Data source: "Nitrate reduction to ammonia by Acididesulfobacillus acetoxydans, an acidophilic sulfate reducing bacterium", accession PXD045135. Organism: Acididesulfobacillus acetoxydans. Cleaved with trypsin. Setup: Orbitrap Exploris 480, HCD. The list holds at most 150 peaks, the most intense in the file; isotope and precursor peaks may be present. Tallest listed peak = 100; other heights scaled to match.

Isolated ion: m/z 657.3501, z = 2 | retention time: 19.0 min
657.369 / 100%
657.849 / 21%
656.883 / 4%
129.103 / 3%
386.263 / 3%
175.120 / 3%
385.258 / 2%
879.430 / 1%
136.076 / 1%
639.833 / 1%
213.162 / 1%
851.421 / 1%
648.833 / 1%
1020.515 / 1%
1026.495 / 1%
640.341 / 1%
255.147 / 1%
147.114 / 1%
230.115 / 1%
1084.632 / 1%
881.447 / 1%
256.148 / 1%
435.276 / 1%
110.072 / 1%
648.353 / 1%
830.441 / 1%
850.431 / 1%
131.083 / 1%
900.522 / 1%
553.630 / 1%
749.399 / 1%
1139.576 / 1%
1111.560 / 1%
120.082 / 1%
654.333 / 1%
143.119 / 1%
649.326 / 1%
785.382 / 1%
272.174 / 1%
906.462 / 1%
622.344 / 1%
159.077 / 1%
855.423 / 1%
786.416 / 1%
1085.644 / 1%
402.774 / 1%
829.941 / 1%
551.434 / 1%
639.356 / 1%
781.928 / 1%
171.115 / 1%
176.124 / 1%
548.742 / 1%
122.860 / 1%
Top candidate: YLRESTEFLR
Certainty: near certain
Theoretical neutral mass: 1312.6776 Da
Error: +6.2 ppm
Share of listed intensity explained: 8%
Backbone bonds with an ion: 5 of 9
Precursor neutral mass: 1312.686 Da
Order taken from the database: Y1-R3, E4-S5, T6-E7
Interpreted peaks: 120.082 [F immonium]; 136.076 [Y immonium]; 175.120 [y1]; 176.124 [y1 iso1]; 435.276 [y3]; 648.353 [precursor-H2O^2]; 648.833 [precursor-NH3^2]; 649.326 [b5]; 879.430 [b7]; 881.447 [y7]; 1020.515 [y8-NH3]; 1026.495 [b8]; 1139.576 [b9]